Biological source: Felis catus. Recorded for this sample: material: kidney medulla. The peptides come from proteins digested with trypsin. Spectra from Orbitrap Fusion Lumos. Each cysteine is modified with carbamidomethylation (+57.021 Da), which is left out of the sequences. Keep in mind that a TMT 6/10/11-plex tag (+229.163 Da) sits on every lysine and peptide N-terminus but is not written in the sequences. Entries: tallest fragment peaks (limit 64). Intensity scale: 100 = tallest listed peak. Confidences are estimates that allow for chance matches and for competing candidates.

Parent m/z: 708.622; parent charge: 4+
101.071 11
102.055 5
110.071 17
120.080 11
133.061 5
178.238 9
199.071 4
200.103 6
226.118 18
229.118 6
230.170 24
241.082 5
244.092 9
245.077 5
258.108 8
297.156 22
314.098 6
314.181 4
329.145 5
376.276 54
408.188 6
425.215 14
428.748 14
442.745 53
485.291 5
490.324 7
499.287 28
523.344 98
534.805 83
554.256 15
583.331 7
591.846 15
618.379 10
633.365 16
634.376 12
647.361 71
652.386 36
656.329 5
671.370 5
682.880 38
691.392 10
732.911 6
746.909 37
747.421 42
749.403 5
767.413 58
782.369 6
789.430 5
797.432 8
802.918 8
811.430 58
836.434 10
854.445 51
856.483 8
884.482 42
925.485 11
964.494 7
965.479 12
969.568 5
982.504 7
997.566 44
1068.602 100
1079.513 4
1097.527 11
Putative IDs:
1. FLQEHLAPQAQEIDQSN(deam)EFK: 99%
Elemental formula: C121[13C]8H197N29[15N]2O40
Calculated monoisotopic mass: 2830.4543 Da
Intensity explained: 90%
Cleavages seen: 18 of 19
Species: Felis catus
Precursor neutral mass: 2830.459 Da
Peak annotations:
101.07 → imm(Q)
102.06 → imm(E)
110.07 → imm(H)
120.08 → imm(F)
200.10 → QA internal
226.12 → PQ internal
229.12 → ID internal
230.17 → whole tag
244.09 → DQ internal
245.08 → N(deam)E internal
258.11 → QE internal
297.16 → APQ internal
329.15 → AQE internal
376.28 → y1
425.22 → PQAQ internal
442.75 → b5²⁺
490.32 → b2
499.29 → b6²⁺
523.34 → y2
534.81 → b7²⁺
554.26 → PQAQE internal
583.33 → b8²⁺
618.38 → b3
634.38 → y3-H2O
647.36 → b9²⁺
652.39 → y3
682.88 → b10²⁺
746.91 → b11²⁺
747.42 → b4
749.40 → y4-H2O
767.41 → y4
802.92 → b12-NH3²⁺
811.43 → b12²⁺
836.43 → y5-H2O
854.45 → y5
856.48 → a5
884.48 → b5
925.49 → b14²⁺
964.49 → y6-H2O
965.48 → y6-NH3
969.57 → a6
982.50 → y6
997.57 → b6
1068.60 → b7
1079.51 → y7-H2O
1097.53 → y7